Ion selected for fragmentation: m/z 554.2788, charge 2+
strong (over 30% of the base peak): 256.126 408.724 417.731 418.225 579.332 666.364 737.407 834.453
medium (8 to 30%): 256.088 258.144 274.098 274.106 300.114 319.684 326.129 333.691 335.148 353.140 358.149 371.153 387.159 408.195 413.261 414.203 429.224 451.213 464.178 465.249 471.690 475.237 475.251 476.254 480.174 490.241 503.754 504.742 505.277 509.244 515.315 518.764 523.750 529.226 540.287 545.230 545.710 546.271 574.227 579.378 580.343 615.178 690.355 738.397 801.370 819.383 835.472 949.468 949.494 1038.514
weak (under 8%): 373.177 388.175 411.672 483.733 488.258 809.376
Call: ASDPASPHIGR
Probability correct: 99%
Monoisotopic mass: 1106.5469 Da | Precursor error: -3.4 ppm | Protein match: Supervillin (SVIL, O95425) | Protein positions: 45-55 | Measured neutral mass: 1106.543 Da
Annotated peaks: 256.088 b3-H2O; 274.106 b3; 333.691 y6++; 353.140 b4-H2O; 371.153 b4; 408.724 y8-H2O++; 417.731 y8++; 465.249 y4-NH3; 475.251 y9++; 490.241 int(PASPH); 518.764 y10++; 529.226 b6; 579.332 y5; 666.364 y6; 737.407 y7; 834.453 y8; 949.494 y9

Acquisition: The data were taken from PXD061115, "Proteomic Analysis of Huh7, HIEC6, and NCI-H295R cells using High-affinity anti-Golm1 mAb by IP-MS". The sample derives from Homo sapiens. Conditions of this sample: strain: HIEC-6; treatment: control IgG pull-down; extract: immunoprecipitation. Digestion was done with trypsin. The instrument in this experiment was Bruker Daltonics timsTOF series.